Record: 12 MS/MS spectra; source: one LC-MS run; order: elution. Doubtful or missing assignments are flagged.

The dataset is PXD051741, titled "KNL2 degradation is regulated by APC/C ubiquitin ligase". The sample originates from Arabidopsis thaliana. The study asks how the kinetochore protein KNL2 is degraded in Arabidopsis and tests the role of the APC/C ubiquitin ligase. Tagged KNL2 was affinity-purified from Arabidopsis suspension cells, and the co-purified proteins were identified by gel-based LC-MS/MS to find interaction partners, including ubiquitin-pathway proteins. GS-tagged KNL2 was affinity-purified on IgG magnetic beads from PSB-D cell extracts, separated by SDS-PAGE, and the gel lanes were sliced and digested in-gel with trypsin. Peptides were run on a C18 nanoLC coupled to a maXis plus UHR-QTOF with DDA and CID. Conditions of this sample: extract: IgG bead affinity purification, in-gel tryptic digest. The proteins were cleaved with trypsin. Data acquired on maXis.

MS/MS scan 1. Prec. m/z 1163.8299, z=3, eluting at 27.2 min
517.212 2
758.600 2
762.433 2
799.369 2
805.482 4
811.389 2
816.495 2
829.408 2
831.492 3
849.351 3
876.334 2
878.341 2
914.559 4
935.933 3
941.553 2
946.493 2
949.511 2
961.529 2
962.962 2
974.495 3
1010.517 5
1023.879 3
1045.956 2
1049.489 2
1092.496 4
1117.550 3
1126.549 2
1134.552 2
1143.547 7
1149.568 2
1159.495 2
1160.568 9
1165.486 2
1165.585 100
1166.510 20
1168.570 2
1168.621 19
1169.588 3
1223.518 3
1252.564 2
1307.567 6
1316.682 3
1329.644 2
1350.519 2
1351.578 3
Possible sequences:
  NMEAASNASPADM[+15.9949]PTDPGSHSSNATNSVEPTGGSGK (0.60)
Fragment assignments: 517.212 -> b5+; 935.933 -> y20++; 1092.496 -> y23++; 1223.518 -> y25++; 1307.567 -> y27++

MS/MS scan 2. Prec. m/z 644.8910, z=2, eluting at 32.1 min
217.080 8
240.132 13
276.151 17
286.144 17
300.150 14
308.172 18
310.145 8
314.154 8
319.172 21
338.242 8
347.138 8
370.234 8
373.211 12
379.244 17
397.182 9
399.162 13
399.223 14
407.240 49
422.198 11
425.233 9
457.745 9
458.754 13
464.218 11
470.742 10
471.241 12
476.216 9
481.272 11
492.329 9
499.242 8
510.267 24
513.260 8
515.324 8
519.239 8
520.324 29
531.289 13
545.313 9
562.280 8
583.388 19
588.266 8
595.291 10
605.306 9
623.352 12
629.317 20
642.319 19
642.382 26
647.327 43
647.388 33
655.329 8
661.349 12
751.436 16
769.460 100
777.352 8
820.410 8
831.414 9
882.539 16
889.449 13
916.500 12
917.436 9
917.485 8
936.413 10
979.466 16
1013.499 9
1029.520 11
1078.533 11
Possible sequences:
  LVGHIPANNLLK (0.90)
Explained intensity: 32%
Residues the ladder does not order: L1-H4, P6-N9, L10-K12
Fragment assignments: 308.172 -> internal GHI; 379.244 -> a4+; 397.182 -> internal PANN; 407.240 -> b4+; 458.754 -> b9++; 492.329 -> a5+; 510.267 -> internal PANNL; 520.324 -> b5+; 623.352 -> internal PANNLL; 769.460 -> y7+; 882.539 -> y8+; 916.500 -> b9+

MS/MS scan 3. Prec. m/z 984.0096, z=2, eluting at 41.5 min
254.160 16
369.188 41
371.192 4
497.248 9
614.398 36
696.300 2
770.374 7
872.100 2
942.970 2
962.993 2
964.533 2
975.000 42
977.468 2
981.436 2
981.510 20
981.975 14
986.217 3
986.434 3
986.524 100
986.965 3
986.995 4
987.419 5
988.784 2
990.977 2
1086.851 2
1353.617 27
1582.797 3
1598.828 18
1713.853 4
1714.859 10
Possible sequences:
  RPDQPFPTGQGGDGVGLLR (0.60)
Fragment assignments: 254.160 -> b2+; 369.188 -> b3+; 497.248 -> b4+; 614.398 -> y6+; 975.000 -> precursor-H2O++; 1353.617 -> b13+; 1598.828 -> y16+; 1713.853 -> y17+

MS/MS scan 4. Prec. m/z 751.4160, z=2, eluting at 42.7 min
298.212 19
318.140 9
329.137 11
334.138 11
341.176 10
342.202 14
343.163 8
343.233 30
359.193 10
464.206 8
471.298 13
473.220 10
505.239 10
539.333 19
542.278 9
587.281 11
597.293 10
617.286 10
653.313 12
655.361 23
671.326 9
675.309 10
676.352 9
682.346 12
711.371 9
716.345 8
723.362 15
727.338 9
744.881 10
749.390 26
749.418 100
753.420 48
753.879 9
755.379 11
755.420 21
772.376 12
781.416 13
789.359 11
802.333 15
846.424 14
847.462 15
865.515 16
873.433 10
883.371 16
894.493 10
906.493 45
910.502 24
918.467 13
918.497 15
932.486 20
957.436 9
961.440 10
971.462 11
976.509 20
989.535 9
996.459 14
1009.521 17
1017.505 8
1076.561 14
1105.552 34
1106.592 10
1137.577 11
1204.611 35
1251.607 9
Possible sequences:
  AILVEEYNVQPVK (0.99)
Explained intensity: 23%
Residues the ladder does not order: A1-L3, Y7-N8, P11-K13
Fragment assignments: 298.212 -> b3+; 342.202 -> internal LVE; 343.233 -> y3+; 471.298 -> y4+; 505.239 -> internal YNVQ; 655.361 -> b6+; 847.462 -> y7+; 932.486 -> b8+; 976.509 -> y8+; 1105.552 -> y9+; 1204.611 -> y10+

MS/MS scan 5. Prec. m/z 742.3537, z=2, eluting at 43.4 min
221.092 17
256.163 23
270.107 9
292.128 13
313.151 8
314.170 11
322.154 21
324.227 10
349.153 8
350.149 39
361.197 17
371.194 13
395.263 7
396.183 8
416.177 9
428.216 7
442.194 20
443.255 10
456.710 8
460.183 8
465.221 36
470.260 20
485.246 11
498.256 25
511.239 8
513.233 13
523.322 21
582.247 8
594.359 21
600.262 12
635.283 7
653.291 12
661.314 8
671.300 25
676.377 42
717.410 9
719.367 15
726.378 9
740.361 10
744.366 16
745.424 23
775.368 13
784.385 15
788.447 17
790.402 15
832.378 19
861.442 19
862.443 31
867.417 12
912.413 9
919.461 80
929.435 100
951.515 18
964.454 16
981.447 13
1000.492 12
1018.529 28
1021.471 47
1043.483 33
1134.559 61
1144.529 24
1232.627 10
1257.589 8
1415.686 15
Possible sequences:
  YWLC[+57.0215]AATENSIR (0.90)
Explained intensity: 18%
Residues the ladder does not order: Y1-W2, T7-R12
Fragment assignments: 322.154 -> a2+; 350.149 -> b2+; 511.239 -> y9++; 719.367 -> y6+; 790.402 -> y7+; 861.442 -> y8+; 1021.471 -> y9+; 1134.559 -> y10+

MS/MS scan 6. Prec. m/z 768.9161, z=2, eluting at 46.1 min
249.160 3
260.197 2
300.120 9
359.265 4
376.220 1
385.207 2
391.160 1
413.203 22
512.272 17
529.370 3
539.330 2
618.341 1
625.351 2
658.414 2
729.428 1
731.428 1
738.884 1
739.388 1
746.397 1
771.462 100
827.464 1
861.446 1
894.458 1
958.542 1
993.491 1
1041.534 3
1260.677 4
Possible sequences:
  YIGGSNTLLEITQK (0.90)
Explained intensity: 5%
Residues the ladder does not order: Y1-I2, G3-L8, E10-I11, T12-K14
Fragment assignments: 249.160 -> a2+; 376.220 -> y3+; 618.341 -> y5+; 731.428 -> y6+; 1260.677 -> y12+

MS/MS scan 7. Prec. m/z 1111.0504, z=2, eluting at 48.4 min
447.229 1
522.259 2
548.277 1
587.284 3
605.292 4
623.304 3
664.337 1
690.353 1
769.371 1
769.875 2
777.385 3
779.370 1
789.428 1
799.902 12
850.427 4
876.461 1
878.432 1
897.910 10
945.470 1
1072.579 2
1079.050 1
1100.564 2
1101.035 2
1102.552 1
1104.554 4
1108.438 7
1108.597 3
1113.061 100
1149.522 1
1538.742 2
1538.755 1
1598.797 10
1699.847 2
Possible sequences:
  SSTFVTPPQGM[+15.9949]PVSQIWSQK (0.90)
Explained intensity: 25%
Residues the ladder does not order: S1-V5, P7-Q9, G10-M11, P12-V13, Q15-I16, W17-K20
Fragment assignments: 522.259 -> b5+; 548.277 -> y4+; 605.292 -> b6-H2O+; 623.304 -> b6+; 789.428 -> y6+; 799.902 -> y14++; 850.427 -> y15++; 876.461 -> y7+; 945.470 -> b9+; 1072.579 -> y9+; 1079.050 -> precursor-CH4SO++; 1102.552 -> precursor-NH3++; 1149.522 -> b11+; 1598.797 -> y14+; 1699.847 -> y15+

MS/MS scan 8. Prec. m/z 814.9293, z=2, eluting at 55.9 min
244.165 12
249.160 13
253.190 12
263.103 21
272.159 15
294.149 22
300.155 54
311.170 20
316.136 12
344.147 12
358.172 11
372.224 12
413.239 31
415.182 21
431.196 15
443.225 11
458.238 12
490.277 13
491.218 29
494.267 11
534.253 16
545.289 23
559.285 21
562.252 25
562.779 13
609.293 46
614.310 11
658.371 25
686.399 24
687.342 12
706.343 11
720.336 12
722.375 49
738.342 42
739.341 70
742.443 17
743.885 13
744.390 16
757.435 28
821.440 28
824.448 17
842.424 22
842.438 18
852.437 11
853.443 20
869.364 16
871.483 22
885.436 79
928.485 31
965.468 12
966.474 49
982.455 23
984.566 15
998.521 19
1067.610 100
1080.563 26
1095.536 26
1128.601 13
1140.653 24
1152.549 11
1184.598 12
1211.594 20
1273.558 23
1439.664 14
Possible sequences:
  FDLDAPVEGTVLQPK (0.99)
Explained intensity: 17%
Residues the ladder does not order: F1-D2, L3-D4, P6-V7, G9-L12, P14-K15
Fragment assignments: 244.165 -> y2+; 263.103 -> b2+; 372.224 -> y3+; 491.218 -> b4+; 534.253 -> a5+; 562.252 -> b5+; 742.443 -> y7+; 871.483 -> y8+; 1067.610 -> y10+

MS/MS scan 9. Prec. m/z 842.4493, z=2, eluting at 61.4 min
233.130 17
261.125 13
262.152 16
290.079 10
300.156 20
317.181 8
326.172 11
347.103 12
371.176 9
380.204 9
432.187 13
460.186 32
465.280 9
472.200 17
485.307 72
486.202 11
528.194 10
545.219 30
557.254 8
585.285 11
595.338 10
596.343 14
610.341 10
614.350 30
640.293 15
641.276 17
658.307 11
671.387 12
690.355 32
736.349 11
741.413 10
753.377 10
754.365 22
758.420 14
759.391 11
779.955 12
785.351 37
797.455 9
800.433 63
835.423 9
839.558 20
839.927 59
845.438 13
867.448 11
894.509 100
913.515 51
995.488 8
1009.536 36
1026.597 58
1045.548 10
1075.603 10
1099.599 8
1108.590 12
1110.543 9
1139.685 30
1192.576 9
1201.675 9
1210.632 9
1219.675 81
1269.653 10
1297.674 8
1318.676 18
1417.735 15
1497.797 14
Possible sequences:
  SVDNEILLWEPQLK (0.99)
Explained intensity: 35%
Residues the ladder does not order: S1-V2, D3-E5, P11-K14
Fragment assignments: 485.307 -> y4+; 528.194 -> b5-NH3+; 545.219 -> b5+; 596.343 -> y5-H2O+; 614.350 -> y5+; 640.293 -> b6-H2O+; 641.276 -> b6-NH3+; 658.307 -> b6+; 753.377 -> b7-H2O+; 754.365 -> b7-NH3+; 800.433 -> y6+; 867.448 -> b8-NH3+; 913.515 -> y7+; 1026.597 -> y8+; 1139.685 -> y9+; 1497.797 -> y12+

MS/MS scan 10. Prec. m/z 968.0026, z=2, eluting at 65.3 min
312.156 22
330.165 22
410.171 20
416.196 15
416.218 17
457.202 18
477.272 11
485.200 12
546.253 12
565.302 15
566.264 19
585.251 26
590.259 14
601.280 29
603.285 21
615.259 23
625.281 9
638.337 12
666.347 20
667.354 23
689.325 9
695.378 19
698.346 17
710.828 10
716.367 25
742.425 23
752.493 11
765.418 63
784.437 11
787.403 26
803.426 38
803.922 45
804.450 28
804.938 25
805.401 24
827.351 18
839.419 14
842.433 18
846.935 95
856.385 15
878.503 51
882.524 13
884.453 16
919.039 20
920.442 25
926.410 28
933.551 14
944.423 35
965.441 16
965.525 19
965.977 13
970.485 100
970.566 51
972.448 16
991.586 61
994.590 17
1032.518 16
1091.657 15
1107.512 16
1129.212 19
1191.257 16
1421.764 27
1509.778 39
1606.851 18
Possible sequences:
  ELSPSSDEVIIVTSSLMK (0.99)
Explained intensity: 38%
Protein's organism: Arabidopsis thaliana
Residues the ladder does not order: E1-L2, P4-S5, D7-V9, S14-K18
Fragment assignments: 312.156 -> b3-H2O+; 330.165 -> b3+; 565.302 -> y5+; 601.280 -> b6+; 615.259 -> internal PSSDEV; 666.347 -> y6+; 765.418 -> y7+; 803.426 -> y15++; 803.922 -> y15++ iso1; 827.351 -> b8-H2O+; 846.935 -> y16++; 878.503 -> y8+; 926.410 -> b9-H2O+; 944.423 -> b9+; 991.586 -> y9+; 1421.764 -> y13+

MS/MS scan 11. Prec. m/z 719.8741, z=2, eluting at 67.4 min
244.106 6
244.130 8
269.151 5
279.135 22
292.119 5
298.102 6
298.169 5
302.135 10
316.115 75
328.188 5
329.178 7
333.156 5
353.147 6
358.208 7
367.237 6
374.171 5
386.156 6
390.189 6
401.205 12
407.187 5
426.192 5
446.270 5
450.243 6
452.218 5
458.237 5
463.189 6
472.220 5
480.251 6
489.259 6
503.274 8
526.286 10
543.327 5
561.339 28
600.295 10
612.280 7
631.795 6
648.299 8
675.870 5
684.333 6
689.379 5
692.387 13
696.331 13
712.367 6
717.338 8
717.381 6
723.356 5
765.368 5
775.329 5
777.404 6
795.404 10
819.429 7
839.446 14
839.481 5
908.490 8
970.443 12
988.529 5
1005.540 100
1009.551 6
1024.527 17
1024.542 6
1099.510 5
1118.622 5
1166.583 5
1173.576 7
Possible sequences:
  SDVLGQFMPFIGK (0.90)
Explained intensity: 14%
Residues the ladder does not order: S1-V3, G5-Q6, P9-K13
Fragment assignments: 302.135 -> b3+; 561.339 -> y5+; 600.295 -> b6+; 692.387 -> y6+; 839.446 -> y7+; 1024.527 -> y9+

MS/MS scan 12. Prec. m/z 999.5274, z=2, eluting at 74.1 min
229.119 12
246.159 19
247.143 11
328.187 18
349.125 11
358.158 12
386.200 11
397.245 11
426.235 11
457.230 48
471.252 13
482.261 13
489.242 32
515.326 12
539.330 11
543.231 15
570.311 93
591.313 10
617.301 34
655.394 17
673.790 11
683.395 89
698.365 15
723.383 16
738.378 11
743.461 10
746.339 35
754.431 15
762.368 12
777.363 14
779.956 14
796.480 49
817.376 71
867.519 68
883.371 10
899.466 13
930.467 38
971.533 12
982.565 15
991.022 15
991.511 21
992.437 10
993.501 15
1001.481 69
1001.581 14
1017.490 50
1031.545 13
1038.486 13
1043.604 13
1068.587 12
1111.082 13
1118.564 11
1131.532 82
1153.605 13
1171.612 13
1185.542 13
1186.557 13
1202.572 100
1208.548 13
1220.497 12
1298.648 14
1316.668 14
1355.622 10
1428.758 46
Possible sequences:
  DLEVLLLANSLAEQNEAR (0.99)
Explained intensity: 61%
Residues the ladder does not order: D1-L2, N15-E16, A17-R18
Fragment assignments: 229.119 -> b2+; 246.159 -> y2+; 358.158 -> b3+; 386.200 -> internal LANS; 457.230 -> b4+; 489.242 -> y4+; 570.311 -> b5+; 617.301 -> y5+; 683.395 -> b6+; 746.339 -> y6+; 796.480 -> b7+; 817.376 -> y7+; 867.519 -> b8+; 930.467 -> y8+; 991.022 -> precursor-NH3++; 1017.490 -> y9+; 1068.587 -> b10+; 1131.532 -> y10+; 1185.542 -> y11-NH3+; 1202.572 -> y11+; 1298.648 -> y12-NH3+; 1428.758 -> y13+